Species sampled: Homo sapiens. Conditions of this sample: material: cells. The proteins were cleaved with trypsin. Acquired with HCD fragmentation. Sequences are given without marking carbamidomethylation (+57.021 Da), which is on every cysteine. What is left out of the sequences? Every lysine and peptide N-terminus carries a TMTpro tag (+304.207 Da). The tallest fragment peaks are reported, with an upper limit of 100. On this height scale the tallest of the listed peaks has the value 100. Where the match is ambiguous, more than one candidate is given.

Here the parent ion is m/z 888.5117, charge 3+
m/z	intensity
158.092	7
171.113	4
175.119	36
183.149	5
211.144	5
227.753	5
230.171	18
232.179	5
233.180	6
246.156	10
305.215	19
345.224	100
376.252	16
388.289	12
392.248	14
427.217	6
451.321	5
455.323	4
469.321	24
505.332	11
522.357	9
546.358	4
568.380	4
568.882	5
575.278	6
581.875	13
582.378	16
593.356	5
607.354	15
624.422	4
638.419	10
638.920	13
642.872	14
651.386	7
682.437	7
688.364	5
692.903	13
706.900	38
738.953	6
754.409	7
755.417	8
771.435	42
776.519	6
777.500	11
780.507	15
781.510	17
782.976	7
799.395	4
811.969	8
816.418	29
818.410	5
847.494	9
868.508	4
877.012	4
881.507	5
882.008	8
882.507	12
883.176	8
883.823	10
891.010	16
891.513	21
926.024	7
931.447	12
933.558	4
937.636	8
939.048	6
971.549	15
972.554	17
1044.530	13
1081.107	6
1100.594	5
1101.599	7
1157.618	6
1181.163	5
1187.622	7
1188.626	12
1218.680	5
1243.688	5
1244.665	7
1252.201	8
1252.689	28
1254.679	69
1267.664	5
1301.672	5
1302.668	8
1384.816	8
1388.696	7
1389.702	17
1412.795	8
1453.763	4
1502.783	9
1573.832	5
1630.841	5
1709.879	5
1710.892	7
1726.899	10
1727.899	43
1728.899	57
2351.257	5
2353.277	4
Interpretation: SLKPGALSNSESIPTIDGLR 99%
Mods: only the fixed ones; Formula: C104[13C]14H201N27[15N]4O37; Calculated monoisotopic mass: 2662.5151 Da; Precursor mass error: -0.7 ppm; Cleavages seen: 13 of 19; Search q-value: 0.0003; Protein match: STAM-binding protein (STAMBP, O95630); Location: 236-255; Stretches of unproven order: P4-G5, S12-I13, P14-D17, G18-L19
Ion assignments:
158.092: y1-NH3
175.119: y1
305.215: intact tag
345.224: y3
392.248: b1
427.217: internal-ESIP
469.321: b3²⁺
505.332: b2
546.358: b5²⁺
581.875: b6²⁺
582.378: b6²⁺+i
638.419: b7²⁺
638.920: b7²⁺+i
738.953: b9²⁺
754.409: y7-NH3
771.435: y7
881.507: b12-H2O²⁺
882.008: b12-NH3²⁺
882.507: parent-H2O³⁺
937.636: b3
971.549: y9
972.554: y9+i
1100.594: y10
1101.599: y10+i
1187.622: y11
1301.672: y12
1302.668: y12+i
1388.696: y13
1709.879: y17-NH3
1710.892: y17-NH3+i
1726.899: y17